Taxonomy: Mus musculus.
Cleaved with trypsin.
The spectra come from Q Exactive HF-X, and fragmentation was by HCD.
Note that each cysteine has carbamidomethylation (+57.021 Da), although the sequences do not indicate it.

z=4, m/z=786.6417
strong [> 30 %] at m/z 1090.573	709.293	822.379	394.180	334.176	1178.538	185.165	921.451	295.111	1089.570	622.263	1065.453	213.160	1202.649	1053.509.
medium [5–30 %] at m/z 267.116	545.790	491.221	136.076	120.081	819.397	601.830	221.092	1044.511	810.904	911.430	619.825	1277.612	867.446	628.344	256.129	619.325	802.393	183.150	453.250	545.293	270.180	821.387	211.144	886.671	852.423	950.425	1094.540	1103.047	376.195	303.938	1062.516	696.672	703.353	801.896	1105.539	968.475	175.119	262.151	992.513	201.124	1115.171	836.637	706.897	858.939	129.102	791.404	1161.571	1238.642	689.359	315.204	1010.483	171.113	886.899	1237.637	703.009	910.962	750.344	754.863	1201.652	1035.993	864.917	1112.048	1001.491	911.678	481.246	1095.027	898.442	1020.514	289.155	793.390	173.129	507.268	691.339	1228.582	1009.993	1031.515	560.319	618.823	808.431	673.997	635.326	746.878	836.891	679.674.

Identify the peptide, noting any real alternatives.
QIHEEEIRELQSQISDTSVVLSMDNSR
ID confidence: 0.99
Alternative assignments: nothing close

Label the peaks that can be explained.
175.119,y1
262.151,y2
376.195,y3
491.221,y4
622.263,y5
679.674,b17^3
703.353,b11^2
709.293,y6
746.878,b12^2
801.896,b13-H2O^2
802.393,b13-NH3^2
810.904,b13^2
822.379,y7
858.939,b14-NH3^2
867.446,b14^2
910.962,b15^2
921.451,y8
968.475,b16^2
1009.993,b17-H2O^2
1010.483,b17-NH3^2
1020.514,y9
1053.509,b18-H2O^2
1062.516,b18^2
1103.047,b19-H2O^2
1112.048,b19^2

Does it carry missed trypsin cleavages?
Missed sites: 1, after R8.

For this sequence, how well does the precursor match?
A theoretical m/z of 786.6373 puts the error at +5.6 ppm.

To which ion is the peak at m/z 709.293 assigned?
The signal at m/z 709.293 is annotated y6: the last 6 residues (SMDNSR), charge 1+.

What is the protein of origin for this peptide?
Keratin, type II cytoskeletal 8 (Krt8, P11679), residues 232 to 258.